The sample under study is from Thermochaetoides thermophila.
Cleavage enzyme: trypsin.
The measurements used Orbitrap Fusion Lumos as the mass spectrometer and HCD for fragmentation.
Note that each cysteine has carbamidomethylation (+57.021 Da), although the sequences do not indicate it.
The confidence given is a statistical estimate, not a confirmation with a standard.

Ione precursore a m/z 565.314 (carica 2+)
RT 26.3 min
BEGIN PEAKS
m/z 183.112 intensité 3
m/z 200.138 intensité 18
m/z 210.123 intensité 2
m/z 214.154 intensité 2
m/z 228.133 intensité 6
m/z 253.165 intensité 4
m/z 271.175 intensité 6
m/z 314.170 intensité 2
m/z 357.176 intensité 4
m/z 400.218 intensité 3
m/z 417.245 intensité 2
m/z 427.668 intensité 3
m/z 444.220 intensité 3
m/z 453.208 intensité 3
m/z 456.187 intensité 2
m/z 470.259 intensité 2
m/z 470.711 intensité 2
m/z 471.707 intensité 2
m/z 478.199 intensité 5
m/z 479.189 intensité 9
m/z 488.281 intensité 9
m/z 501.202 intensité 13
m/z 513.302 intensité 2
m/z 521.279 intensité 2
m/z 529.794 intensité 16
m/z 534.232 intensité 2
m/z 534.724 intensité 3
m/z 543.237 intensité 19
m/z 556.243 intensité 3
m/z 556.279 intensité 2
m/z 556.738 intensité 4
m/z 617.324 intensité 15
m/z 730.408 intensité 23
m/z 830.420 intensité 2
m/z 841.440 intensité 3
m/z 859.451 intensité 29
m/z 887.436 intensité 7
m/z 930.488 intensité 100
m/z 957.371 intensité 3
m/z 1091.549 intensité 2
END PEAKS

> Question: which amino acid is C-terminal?
Arginine, i.e. R.

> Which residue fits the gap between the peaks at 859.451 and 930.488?
That is a gap of 71.037, so it matches alanine (A) (residue mass 71.037).

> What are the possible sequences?
AKAELEAIER (confident, 99%)

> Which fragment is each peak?
y8 at 930.488, y7 at 859.451, y6 at 730.408, b2 at 200.138, y9^2+ at 529.794, y5 at 617.324, y4 at 488.281, b3 at 271.175, b3-H2O at 253.165, b4 at 400.218, y7-H2O at 841.440, b2-NH3 at 183.112, int(AEL) at 314.170, y3 at 417.245, y9-NH3^2+ at 521.279, b5 at 513.302

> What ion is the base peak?
Ion y8 is the peak at m/z 930.488: the last 8 residues (AELEAIER), charge 1+.

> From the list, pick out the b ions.
b2, b3, b4 and b5.

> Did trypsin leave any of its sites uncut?
1, after K2.

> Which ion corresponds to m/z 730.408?
Ion: y6. m/z: 730.408. Corresponds to the last 6 residues (LEAIER), charge 1+.